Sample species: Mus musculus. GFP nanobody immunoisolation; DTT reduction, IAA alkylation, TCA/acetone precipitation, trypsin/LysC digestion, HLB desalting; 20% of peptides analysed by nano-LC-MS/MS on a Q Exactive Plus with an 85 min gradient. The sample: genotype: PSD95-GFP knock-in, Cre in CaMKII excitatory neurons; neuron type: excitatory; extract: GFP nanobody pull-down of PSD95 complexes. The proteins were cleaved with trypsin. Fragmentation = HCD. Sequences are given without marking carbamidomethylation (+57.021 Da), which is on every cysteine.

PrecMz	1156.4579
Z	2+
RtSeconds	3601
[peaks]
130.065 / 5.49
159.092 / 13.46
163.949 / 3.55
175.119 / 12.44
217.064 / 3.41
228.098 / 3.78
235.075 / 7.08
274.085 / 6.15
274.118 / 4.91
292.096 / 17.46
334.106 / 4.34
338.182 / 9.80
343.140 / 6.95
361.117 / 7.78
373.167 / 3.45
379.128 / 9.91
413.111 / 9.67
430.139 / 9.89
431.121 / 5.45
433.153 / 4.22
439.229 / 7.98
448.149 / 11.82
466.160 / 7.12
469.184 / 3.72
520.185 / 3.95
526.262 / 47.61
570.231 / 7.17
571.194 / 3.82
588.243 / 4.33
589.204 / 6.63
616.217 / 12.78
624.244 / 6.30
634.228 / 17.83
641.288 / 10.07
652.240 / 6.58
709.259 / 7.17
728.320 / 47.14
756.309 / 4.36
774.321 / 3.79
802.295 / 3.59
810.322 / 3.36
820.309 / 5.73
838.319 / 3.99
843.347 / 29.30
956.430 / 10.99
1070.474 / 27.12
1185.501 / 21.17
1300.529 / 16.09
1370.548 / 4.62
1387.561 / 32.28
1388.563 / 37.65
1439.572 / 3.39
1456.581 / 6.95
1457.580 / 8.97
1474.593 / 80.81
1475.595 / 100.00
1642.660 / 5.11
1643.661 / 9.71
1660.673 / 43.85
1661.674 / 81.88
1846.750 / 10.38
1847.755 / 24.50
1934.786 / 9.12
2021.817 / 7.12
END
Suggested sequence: SGM[+15.9949]SSWWSSDDNLDSDSTYR (prob. 0.99)
PTMs: oxidation on M3 | Error: +1.8 ppm | Share of listed intensity explained: 84% | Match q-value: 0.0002
Peak labels: 159.092 Imm-W, 175.119 y1, 217.064 int M[+15.9949]S-18, 228.098 b3-64, 235.075 int M[+15.9949]S, 274.085 b3-18, 274.118 int SW, 292.096 b3, 338.182 y2, 361.117 b4-18, 373.167 int WW, 379.128 b4, 439.229 y3, 448.149 b5-18, 466.160 b5, 526.262 y4, 588.243 b6-64, 624.244 a6, 634.228 b6-18, 641.288 y5, 652.240 b6, 728.320 y6, 774.321 b7-64, 810.322 a7, 820.309 b7-18, 838.319 b7, 843.347 y7, 956.430 y8, 1070.474 y9, 1185.501 y10, 1300.529 y11, 1387.561 y12, 1388.563 y12 isotope, 1456.581 y13-18, 1457.580 y13-18 isotope, 1474.593 y13, 1475.595 y13 isotope, 1642.660 y14-18, 1643.661 y14-18 isotope, 1660.673 y14, 1661.674 y14 isotope, 1846.750 y15